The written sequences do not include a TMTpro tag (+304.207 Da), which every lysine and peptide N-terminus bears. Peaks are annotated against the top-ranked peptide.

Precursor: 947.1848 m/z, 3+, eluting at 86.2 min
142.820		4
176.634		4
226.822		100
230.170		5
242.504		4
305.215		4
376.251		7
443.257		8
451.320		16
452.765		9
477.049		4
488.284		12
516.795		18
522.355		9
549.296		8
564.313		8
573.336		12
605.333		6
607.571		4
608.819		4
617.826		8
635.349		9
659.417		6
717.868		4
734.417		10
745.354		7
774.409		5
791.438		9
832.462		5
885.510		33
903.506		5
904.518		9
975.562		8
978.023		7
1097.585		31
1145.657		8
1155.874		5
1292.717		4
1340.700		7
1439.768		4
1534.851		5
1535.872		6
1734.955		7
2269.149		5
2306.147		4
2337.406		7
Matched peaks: 451.320: y1, 522.355: y2, 659.417: y3, 885.510: y5, 443.257: y5^2, 1097.585: y7, 549.296: y7^2, 617.826: y8^2, 717.868: y10^2, 774.409: y11^2, 376.251: b1, 564.313: b3, 635.349: b4, 734.417: b5, 791.438: b6, 904.518: b7, 975.562: b8, 1145.657: b10, 1292.717: b11, 1534.851: b13, 978.023: b17^2, 608.819: y8-H2O^2, 305.215: whole tag
Putative IDs:
  AGMAVGLAGLFIEAHPDPEHAK (99%)
Formula: C116[13C]14H205N29[15N]4O35S
Intensity explained: 47%
Order taken from the database: G2-M3, G9-L10, P16-D17, P18-E19

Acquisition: For digestion, trypsin was used. Data were collected on Orbitrap Fusion Lumos.